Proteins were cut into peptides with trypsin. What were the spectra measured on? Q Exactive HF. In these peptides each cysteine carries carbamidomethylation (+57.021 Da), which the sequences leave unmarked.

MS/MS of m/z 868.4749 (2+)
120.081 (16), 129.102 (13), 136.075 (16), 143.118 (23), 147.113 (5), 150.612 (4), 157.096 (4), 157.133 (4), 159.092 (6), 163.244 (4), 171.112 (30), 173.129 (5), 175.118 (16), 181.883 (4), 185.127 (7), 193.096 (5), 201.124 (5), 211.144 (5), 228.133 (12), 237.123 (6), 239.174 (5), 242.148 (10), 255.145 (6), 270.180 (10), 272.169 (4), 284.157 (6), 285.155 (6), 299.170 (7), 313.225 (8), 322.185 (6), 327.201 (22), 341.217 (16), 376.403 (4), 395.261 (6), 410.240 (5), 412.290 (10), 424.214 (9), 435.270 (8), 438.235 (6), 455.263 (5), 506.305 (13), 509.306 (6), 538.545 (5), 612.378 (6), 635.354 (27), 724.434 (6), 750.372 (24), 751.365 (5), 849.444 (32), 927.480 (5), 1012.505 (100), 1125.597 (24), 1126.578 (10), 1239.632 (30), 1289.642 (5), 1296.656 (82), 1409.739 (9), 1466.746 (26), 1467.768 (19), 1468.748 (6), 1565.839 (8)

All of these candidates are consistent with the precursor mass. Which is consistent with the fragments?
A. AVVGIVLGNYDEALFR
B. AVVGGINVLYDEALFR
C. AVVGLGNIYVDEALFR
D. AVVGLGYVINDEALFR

C

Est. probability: 99%
Assignments: immonium F 120.081; int. VG-CO 129.102; immonium Y 136.075; a2 143.118; int. VG 157.096; int. AL-CO 157.133; b2 171.112; y1 175.118; int. AL 185.127; int. NI 228.133; b3 270.180; int. LGN 285.155; y2 322.185; b4 327.201; y3 435.270; y4 506.305; y5 635.354; b8 724.434; y6 750.372; y7 849.444; y8 1012.505; y9 1125.597; y10 1239.632; y11 1296.656; y12 1409.739; y13 1466.746; y14 1565.839